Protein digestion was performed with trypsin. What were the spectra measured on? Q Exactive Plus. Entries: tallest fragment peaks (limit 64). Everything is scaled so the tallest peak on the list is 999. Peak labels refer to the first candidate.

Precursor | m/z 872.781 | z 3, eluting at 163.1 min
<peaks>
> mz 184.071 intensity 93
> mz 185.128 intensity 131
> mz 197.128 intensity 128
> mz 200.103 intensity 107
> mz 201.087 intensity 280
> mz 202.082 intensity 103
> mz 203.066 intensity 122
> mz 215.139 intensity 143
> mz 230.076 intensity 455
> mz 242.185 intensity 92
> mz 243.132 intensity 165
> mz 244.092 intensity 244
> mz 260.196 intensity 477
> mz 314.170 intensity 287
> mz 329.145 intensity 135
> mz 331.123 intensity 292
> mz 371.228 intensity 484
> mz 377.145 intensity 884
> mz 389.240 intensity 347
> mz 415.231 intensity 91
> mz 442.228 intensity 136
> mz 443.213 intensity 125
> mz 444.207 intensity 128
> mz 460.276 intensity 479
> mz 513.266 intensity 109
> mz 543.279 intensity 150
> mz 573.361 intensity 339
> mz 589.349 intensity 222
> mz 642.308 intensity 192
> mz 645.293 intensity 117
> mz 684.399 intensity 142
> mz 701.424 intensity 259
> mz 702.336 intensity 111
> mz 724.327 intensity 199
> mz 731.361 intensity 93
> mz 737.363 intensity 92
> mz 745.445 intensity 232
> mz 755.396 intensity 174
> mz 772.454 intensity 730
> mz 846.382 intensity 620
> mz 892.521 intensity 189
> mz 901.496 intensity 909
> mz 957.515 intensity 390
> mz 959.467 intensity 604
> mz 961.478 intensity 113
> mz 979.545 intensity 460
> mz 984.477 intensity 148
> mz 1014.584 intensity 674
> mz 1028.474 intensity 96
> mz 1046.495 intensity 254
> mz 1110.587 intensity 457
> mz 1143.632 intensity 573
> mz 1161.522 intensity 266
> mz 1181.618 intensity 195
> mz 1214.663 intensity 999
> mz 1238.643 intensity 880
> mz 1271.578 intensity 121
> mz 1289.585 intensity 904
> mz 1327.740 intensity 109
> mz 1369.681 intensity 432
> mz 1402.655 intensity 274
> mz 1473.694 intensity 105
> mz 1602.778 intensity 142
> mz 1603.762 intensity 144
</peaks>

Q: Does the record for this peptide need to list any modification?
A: Yes, record deamidation on Q17.

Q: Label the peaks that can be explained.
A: 185.13 int IA, 200.10 int AQ, 201.09 int AE, 203.07 int DS, 215.14 int LE-CO, 242.19 b2, 243.13 int LE, 244.09 int DQ, 260.20 y2, 314.17 int IAE, 329.15 int Q[Deamidated]AQ, 331.12 int SDQ, 371.23 b3, 389.24 y3, 442.23 int QIAE, 443.21 int AELQ[Deamidated], 444.21 int LSDQ, 460.28 y4, 543.28 b5, 573.36 y5, 645.29 b12^2, 684.40 y6-NH3, 701.42 y6, 731.36 b7, 737.36 b14^2, 772.45 y7, 846.38 b8, 901.50 y8, 959.47 b9, 1014.58 y9, 1028.47 b10-H2O, 1046.50 b10, 1143.63 y10, 1161.52 b11, 1214.66 y11, 1271.58 b12-H2O, 1289.59 b12, 1327.74 y12, 1402.66 b13, 1473.69 b14, 1602.78 b15

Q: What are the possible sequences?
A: KLEGDSTDLSDQIAELQ[Deamidated]AQIAELK
Match probability: 0.99